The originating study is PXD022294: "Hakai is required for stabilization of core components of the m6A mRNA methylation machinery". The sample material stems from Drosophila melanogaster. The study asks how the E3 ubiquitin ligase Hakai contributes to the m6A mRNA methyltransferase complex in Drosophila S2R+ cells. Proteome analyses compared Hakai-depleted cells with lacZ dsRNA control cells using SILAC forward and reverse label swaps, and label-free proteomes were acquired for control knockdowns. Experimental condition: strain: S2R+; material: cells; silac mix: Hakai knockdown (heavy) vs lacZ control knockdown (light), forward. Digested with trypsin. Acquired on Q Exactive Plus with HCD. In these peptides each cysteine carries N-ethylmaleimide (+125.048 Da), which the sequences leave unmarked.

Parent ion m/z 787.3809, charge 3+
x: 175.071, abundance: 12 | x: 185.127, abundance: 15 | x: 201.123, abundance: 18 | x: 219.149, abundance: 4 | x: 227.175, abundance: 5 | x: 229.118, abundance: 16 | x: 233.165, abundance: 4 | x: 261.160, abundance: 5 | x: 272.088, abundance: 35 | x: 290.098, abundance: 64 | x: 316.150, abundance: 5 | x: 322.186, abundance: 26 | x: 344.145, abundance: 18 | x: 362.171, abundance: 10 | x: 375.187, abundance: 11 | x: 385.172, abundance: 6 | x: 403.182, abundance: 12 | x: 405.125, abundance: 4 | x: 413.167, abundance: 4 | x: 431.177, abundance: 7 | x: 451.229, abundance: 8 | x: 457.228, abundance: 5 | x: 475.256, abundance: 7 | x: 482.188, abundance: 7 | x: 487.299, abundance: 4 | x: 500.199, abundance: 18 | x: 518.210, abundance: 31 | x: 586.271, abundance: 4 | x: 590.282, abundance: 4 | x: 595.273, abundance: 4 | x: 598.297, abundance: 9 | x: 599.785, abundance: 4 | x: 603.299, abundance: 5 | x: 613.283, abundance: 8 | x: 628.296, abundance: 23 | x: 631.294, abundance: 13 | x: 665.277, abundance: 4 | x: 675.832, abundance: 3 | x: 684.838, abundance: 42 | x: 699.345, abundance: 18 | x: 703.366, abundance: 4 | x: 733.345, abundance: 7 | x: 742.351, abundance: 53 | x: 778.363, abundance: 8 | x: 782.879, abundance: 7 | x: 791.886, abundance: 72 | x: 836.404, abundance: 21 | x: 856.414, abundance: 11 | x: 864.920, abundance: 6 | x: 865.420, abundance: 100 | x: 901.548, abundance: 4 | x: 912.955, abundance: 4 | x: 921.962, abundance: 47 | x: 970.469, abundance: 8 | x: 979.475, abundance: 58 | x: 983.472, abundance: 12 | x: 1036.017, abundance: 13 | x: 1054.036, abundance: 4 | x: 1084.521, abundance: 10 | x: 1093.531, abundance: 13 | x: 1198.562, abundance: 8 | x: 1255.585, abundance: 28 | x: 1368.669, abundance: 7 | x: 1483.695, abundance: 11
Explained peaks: 175.071 = b2 | 185.127 = y1 | 201.123 = int. DL-CO | 229.118 = int. DL | 233.165 = int. LF-CO | 261.160 = int. LF | 272.088 = b3-H2O | 290.098 = b3 | 316.150 = int. SDL | 322.186 = y2 | 344.145 = int. DLD | 362.171 = int. FVD | 375.187 = a4 | 385.172 = b4-H2O | 403.182 = b4 | 431.177 = int. SDLD | 451.229 = y3 | 457.228 = int. DLDL | 475.256 = int. DLFV | 500.199 = b5-H2O | 518.210 = b5 | 598.297 = y4 | 599.785 = y9 2+ | 603.299 = a6 | 613.283 = b6-H2O | 628.296 = y10 2+ | 631.294 = b6 | 675.832 = y11-H2O 2+ | 684.838 = y11 2+ | 699.345 = y5 | 733.345 = y12-H2O 2+ | 742.351 = y12 2+ | 778.363 = b7 | 782.879 = y13-H2O 2+ | 791.886 = y13 2+ | 836.404 = y6 | 856.414 = y14-H2O 2+ | 865.420 = y14 2+ | 912.955 = y15-H2O 2+ | 921.962 = y15 2+ | 970.469 = y16-H2O 2+ | 979.475 = y16 2+ | 983.472 = y7 | 1036.017 = y17 2+ | 1084.521 = y8 | 1093.531 = y18 2+ | 1198.562 = y9 | 1255.585 = y10 | 1368.669 = y11 | 1483.695 = y12
Best hit: SSDLDLFVDIGNTFHTFEHR[Label:13C(6)15N(4)]
Reliability: 99%
Also possible: none
Modified residues: a heavy SILAC label on R20
Elemental formula: C99[13C]6H152N24[15N]4O34
Error: +4.2 ppm
Intensity explained: 94%
Bonds covered: 18 of 19
Protein: Terminal uridylyltransferase Tailor (Tailor, Q9VI58)
Taxon: Drosophila melanogaster
Neutral mass: 2359.121 Da
Residues the ladder does not order: none